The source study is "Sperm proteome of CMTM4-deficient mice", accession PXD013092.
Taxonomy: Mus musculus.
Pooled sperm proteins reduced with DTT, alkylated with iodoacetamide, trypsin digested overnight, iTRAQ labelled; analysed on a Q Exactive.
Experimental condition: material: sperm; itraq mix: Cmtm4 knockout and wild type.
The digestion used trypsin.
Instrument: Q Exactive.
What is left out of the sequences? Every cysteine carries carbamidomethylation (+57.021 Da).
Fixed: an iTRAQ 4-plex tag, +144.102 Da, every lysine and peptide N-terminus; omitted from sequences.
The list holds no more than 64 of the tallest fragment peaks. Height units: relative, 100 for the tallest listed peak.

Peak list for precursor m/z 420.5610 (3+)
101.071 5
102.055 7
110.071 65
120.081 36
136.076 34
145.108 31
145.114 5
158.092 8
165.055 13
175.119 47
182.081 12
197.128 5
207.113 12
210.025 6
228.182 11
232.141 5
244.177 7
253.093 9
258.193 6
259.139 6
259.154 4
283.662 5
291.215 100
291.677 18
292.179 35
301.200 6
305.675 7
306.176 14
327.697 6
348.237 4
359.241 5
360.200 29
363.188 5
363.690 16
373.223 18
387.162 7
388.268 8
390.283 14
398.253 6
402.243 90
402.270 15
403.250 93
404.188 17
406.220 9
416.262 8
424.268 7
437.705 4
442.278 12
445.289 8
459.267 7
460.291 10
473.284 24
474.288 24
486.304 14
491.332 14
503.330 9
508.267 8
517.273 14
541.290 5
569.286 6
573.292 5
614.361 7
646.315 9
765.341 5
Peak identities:
175.119  y1
145.108  cleaved tag
373.223  b2
404.188  y3
486.304  b3
517.273  y4
646.315  y5
158.092  y1-NH3
244.177  b1
102.055  imm. E
614.361  b4
387.162  y3-NH3
259.139  y4++
101.071  imm. Q
Best match: VELQELNDR
Estimated confidence: good, 90%
Next best: nothing close
Modified residues: only the fixed ones; Elemental formula: C50[13C]3H90N15[15N]O19; Calculated monoisotopic mass: 1258.6639 Da; Matched intensity: 18%; Backbone bonds with an ion: 7 of 8; Residues the ladder does not order: N7-D8